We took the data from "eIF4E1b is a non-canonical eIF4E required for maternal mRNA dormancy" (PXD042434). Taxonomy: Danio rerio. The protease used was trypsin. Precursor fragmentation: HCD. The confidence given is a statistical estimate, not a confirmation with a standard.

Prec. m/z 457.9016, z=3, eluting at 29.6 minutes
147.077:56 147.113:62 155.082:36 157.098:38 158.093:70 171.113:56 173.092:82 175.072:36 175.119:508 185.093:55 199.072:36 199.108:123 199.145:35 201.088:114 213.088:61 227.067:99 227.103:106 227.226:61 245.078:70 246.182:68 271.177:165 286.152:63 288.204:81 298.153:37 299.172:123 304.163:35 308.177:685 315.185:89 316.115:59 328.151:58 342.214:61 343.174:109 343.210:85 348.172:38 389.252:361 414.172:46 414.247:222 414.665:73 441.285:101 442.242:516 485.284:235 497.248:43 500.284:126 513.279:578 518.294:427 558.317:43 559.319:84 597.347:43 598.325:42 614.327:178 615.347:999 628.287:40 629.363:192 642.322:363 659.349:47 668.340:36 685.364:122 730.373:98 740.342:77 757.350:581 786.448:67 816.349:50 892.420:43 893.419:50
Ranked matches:
- REGVAEDPETIR - 0.99
Modifications: none | Molecular formula: C56H94N18O22 | Calculated monoisotopic mass: 1370.6790 Da | Share of listed intensity explained: 80% | Cleavages seen: 10 of 11 | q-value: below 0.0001 | Protein: Eukaryotic translation initiation factor 4 gamma 3 isoform X1 (eif4g3a, A0A8M3BDQ6) | Location: 863-874 | Residues whose order the peaks leave open: R1-E2
Peak assignments:
147.077 56 ?
147.113 62 ?
155.082 36 ?
157.098 38 int. GV
158.093 70 y(1)-NH3
171.113 56 int. VA
173.092 82 int. AE-CO
175.072 36 ?
175.119 508 y(1)
185.093 55 int. DP-CO
199.072 36 ?
199.108 123 int. PE-CO
199.145 35 ?
201.088 114 int. AE
213.088 61 int. DP
227.067 99 int. ED-H2O
227.103 106 int. PE
227.226 61 ?
245.078 70 int. ED
246.182 68 ?
271.177 165 y(2)-NH3
286.152 63 b(2)
288.204 81 y(2)
298.153 37 ?
299.172 123 y(5)-H2O²⁺
304.163 35 ?
308.177 685 y(5)²⁺
315.185 89 ?
316.115 59 int. AED
328.151 58 int. PET
342.214 61 ?
343.174 109 b(3)
343.210 85 ?
348.172 38 ?
389.252 361 y(3)
414.172 46 ?
414.247 222 a(4)
414.665 73 ?
441.285 101 ?
442.242 516 b(4)
485.284 235 a(5)
497.248 43 ?
500.284 126 y(4)-H2O
513.279 578 b(5)
518.294 427 y(4)
558.317 43 ?
559.319 84 ?
597.347 43 ?
598.325 42 y(5)-NH3
614.327 178 a(6)
615.347 999 y(5)
628.287 40 ?
629.363 192 ?
642.322 363 b(6)
659.349 47 ?
668.340 36 ?
685.364 122 ?
730.373 98 y(6)
740.342 77 ?
757.350 581 b(7)
786.448 67 ?
816.349 50 ?
892.420 43 ?
893.419 50 ?